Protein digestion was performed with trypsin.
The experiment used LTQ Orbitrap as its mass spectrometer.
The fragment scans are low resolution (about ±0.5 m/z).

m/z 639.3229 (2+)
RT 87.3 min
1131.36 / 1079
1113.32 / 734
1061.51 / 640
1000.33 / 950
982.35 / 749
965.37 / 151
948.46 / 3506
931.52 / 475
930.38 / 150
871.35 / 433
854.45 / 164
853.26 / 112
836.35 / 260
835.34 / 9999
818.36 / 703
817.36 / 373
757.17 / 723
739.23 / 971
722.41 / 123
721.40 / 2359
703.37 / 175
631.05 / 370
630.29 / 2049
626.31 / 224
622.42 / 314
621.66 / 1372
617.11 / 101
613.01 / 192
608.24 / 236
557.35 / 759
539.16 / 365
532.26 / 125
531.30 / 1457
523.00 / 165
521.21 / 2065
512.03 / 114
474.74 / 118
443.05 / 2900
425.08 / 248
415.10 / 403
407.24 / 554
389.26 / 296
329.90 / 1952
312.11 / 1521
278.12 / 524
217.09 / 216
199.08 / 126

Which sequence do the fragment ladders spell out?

The precursor's neutral mass is 1276.631 Da, given m/z 639.3229 and charge 2+.

The y ladder begins at 19.018 (water plus a proton) and is read from the C-terminus:
y2 278.12: +259.10 = a gap consistent with C + R, or K/Q + M
y3 407.24: +129.12 = E
y4 521.21: +113.97 = N
y6 721.40: +200.19 = a gap consistent with A + E, or C + P, or L/I + S, or T + V
y7 835.34: +113.94 = N
y8 948.46: +113.12 = L/I
y9 1061.51: +113.05 = L/I
What remains between the final y ion and the whole peptide (MH+)? 216.13 = a gap consistent with C + L/I, or D + T, or E + S

Here is the b series, read from the N-terminus and starting from a proton (1.007):
b2 217.09: +216.08 = a gap consistent with C + L/I, or D + T, or E + S
b3 329.90: +112.81 = L/I
b4 443.05: +113.15 = L/I
b5 557.35: +114.30 = N
b7 757.17: +199.82 = a gap consistent with A + E, or C + P, or L/I + S, or T + V
b8 871.35: +114.18 = N
b9 1000.33: +128.98 = E
b10 1131.36: +131.03 = M
Last b ion to whole peptide (MH+, less water): 128.27 = K/Q

What the steps support is {216.08}LLN{199.82}NEM(K/Q); they leave the rest open. Each L may be isoleucine.

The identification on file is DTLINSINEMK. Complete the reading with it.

- DT: calculated 216.075, observed 216.08
- SI: calculated 200.116, observed 199.82
The peptide's calculated mass is 1276.633 Da.

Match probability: 0.99
Labelled peaks: 278.12 -> y2, 407.24 -> y3, 521.21 -> y4, 721.40 -> y6, 835.34 -> y7, 948.46 -> y8, 1061.51 -> y9, 531.30 -> y9^2, 217.09 -> b2, 329.90 -> b3, 443.05 -> b4, 557.35 -> b5, 757.17 -> b7, 871.35 -> b8, 1000.33 -> b9, 1131.36 -> b10, 389.26 -> y3-18, 817.36 -> y7-18, 818.36 -> y7-17, 931.52 -> y8-17, 312.11 -> b3-18, 425.08 -> b4-18, 539.16 -> b5-18, 626.31 -> b6-18, 739.23 -> b7-18, 982.35 -> b9-18, 1113.32 -> b10-18, 415.10 -> a4, 630.29 -> prec-18^2, 722.41 -> y6+i, 836.35 -> y7+i